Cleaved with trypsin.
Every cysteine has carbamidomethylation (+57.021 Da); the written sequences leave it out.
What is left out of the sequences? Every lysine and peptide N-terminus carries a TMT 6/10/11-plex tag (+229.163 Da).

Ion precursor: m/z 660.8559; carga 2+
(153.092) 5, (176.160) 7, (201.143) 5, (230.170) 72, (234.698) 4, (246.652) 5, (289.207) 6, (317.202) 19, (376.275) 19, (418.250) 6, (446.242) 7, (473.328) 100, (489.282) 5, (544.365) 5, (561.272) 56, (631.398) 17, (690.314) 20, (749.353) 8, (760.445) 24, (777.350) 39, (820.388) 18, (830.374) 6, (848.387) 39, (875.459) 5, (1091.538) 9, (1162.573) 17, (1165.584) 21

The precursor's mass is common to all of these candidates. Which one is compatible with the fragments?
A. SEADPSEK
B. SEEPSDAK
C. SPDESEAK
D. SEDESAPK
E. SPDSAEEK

SEDESAPK, labeled D. b and y ion matches: 4 for A, 4 for B, 2 for C, 12 for D and 2 for E.

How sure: very high
Fragment annotation: 376.275 (y1), 473.328 (y2), 544.365 (y3), 631.398 (y4), 760.445 (y5), 875.459 (y6), 317.202 (b1), 446.242 (b2), 561.272 (b3), 690.314 (b4), 777.350 (b5), 848.387 (b6), 830.374 (b6-H2O), 289.207 (a1), 418.250 (a2), 749.353 (a5), 820.388 (a6), 230.170 (whole tag)